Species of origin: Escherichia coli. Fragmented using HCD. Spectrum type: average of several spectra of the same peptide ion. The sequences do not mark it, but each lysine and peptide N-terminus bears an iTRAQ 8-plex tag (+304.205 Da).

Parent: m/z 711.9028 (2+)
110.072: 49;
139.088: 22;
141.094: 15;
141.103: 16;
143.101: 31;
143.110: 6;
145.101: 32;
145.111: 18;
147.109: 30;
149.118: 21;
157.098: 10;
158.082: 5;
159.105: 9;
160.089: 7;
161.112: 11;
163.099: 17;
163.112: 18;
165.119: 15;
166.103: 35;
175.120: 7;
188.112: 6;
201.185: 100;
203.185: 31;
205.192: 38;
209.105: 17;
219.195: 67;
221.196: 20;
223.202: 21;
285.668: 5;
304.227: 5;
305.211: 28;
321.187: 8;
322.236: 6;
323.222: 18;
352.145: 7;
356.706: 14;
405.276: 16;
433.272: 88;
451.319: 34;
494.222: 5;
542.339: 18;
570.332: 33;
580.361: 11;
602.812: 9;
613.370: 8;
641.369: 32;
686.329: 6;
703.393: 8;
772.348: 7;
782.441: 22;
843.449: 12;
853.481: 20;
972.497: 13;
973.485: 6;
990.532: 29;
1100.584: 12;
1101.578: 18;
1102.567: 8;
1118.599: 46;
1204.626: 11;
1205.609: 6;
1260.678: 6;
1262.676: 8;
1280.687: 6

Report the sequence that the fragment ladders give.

Precursor at m/z 711.9028 and 2+, hence neutral mass 1421.791 Da.

y ions: C-terminus first, starting mass water plus a proton (19.018):
y1 451.319: +432.301 = K(+304.21)
y2 580.361: +129.042 = E
y4 782.441: +202.080 = perhaps A + M, or C + V, or T + T (order unknown)
y5 853.481: +71.040 = A
y6 990.532: +137.051 = H
Delta (MH+ - last y): 432.27 = Q with the terminal +304.21

b-ion ladder, read starting at the N-terminus, from a single proton (1.007):
b1 433.272: +432.265 = Q with the terminal +304.21
b2 570.332: +137.060 = H
b3 641.369: +71.037 = A
b5 843.449: +202.080 = perhaps A + M, or C + V, or T + T (order unknown)
b6 972.497: +129.048 = E
Last b -> MH+ - H2O (whole peptide): 432.29 = K(+304.21)

Partial sequence: QHA[gap 202.080]EK.

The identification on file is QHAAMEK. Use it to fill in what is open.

202.080 Da is AM, whose residues add up to 202.078.
The whole peptide comes to 1421.791 Da, against 1421.791 measured.

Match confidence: confident
Explained peaks:
- 110.072: immonium H
- 305.211: cleaved tag
- 356.706: b4^2
- 405.276: a1
- 433.272: b1
- 451.319: y1
- 542.339: a2
- 570.332: b2
- 580.361: y2
- 613.370: a3
- 641.369: b3
- 703.393: precursor-NH3^2
- 782.441: y4
- 843.449: b5
- 853.481: y5
- 972.497: b6
- 973.485: b6 13C
- 990.532: y6